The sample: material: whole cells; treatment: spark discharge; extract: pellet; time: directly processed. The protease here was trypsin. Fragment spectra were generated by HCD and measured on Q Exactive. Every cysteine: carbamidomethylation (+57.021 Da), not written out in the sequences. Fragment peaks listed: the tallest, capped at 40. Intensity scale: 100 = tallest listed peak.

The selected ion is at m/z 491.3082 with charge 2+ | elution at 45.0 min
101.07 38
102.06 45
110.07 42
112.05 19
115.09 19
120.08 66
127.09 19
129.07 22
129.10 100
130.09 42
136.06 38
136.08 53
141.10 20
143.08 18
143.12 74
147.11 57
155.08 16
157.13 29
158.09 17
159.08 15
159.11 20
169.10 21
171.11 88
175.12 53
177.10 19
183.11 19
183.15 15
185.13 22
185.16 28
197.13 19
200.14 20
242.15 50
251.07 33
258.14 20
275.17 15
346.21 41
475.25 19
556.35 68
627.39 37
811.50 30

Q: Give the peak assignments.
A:
101.07  Q immonium
129.10  y1-H2O
130.09  y1-NH3
143.12  a2
147.11  y1
171.11  b2
242.15  b3
258.14  y2-NH3
275.17  y2
346.21  y3
556.35  y5
627.39  y6
811.50  y8

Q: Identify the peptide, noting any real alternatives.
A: VAALAPIAQK (confidence 99%)

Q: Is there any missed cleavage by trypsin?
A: Zero missed sites.

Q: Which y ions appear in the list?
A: y1, y2, y3, y5, y6 and y8.